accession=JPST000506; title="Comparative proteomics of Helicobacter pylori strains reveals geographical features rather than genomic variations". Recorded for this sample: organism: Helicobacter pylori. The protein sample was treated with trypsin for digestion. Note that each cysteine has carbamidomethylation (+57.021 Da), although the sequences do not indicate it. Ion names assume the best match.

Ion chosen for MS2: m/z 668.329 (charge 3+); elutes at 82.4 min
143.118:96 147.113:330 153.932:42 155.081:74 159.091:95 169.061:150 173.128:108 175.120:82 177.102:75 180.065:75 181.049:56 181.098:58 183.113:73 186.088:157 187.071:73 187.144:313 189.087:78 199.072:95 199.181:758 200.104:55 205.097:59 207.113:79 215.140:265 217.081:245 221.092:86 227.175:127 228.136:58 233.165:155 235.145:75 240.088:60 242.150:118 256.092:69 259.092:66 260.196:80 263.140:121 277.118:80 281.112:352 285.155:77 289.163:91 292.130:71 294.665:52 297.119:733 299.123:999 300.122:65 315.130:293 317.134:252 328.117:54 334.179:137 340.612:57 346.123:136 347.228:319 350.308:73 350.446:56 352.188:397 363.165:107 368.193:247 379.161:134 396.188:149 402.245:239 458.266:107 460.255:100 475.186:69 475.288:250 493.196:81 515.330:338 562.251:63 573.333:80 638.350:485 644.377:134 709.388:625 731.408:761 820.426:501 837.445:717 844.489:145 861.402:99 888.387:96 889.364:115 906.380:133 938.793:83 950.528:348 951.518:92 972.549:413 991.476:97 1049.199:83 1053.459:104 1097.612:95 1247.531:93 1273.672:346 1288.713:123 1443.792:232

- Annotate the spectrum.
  {"147.113": "y1 +K", "260.196": "y2 +L", "347.228": "y3 +S", "475.288": "y4 +Q", "638.350": "y5 +Y", "709.388": "y6 +A", "837.445": "y7 +Q", "950.528": "y8 +I", "187.071": "b2 +EG", "315.130": "b3 +Q", "906.380": "b8", "1053.459": "b9 +F", "458.266": "y4-NH3", "820.426": "y7-NH3", "169.061": "b2-H2O", "297.119": "b3-H2O", "396.188": "b4-H2O", "889.364": "b8-NH3", "285.155": "int GQV", "328.117": "int SEE-H2O", "334.179": "int VFS", "346.123": "int SEE", "363.165": "int QAY", "379.161": "int YQS", "460.255": "int FIQA", "493.196": "int FSEE"}

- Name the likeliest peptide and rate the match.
  EGQVFSEEFIQAYQSLK
Assignment confidence: firm, 99%

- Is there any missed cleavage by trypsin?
  Zero.

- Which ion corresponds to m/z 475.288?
  The peak at m/z 475.288 is the ion y4, which here means the last 4 residues (QSLK), charge 1+.

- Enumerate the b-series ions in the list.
  b2, b3, b8 and b9.

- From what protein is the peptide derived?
  Glutamine synthetase (glnA, Q9ZLW5, Helicobacter pylori), residues 442 to 458.